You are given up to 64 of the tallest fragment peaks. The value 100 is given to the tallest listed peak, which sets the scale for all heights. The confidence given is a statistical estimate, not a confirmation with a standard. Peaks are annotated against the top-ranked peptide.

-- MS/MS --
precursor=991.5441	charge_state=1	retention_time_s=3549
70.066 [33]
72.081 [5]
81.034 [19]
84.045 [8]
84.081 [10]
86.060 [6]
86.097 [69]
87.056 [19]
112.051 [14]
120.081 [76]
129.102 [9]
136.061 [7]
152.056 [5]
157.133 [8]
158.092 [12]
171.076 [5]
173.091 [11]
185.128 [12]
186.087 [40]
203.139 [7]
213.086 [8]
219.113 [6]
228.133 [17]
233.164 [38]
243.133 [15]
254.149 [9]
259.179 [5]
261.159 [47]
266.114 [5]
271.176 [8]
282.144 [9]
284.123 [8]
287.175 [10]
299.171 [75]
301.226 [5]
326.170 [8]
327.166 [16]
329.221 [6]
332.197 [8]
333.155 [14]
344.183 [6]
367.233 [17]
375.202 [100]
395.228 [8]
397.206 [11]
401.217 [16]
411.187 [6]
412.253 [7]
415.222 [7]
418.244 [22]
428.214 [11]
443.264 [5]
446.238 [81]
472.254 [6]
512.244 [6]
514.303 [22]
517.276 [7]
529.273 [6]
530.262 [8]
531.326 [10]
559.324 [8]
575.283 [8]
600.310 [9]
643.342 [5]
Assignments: y2 at 203.139, b2 at 261.159, b3 at 375.202, b4 at 446.238, b5 at 559.324, y2-H2O at 185.128, y4-H2O at 415.222, a2 at 233.164, a4 at 418.244, a5 at 531.326, internal LNA at 299.171, internal IET-H2O at 326.170, internal IET at 344.183, internal LNAI at 412.253, internal NAIE at 428.214, E-H2O immonium at 84.045, L/I immonium at 86.097, N immonium at 87.056, F immonium at 120.081
Suggested sequence: FLNAIETAL [confident]
Elemental formula: C46H74N10O14
Calculated monoisotopic mass: 990.5386 Da
Intensity explained: 56%
Bond coverage: 5 of 8
Order not shown by the fragments: F1-L2, E6-T7, A8-L9

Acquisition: The sample analysed here came from Homo sapiens. Immunopeptidomes of renal cell carcinoma tumours from 13 patients were profiled to find tumour-specific HLA class I ligands and neoantigens. Patient exome sequencing gave personalised protein databases. Peptides were identified by database search and de novo sequencing, and each tumour's peptides were fractionated and run as a fraction series. Tissue pulverised and lysed; HLA class I complexes immunopurified with W6/32 antibody on Protein G; peptides eluted in 10% acetic acid; offline RP-HPLC into 11 pooled fractions; nano LC-MS/MS on Q Exactive, label-free. The sample: material: kidney tumour tissue; clinical group: renal cell carcinoma; extract: HLA class I immunopeptides (W6/32 immunoprecipitation); fraction: 7. The experiment did not involve protease digestion of the sample. Spectra were acquired on Q Exactive HF.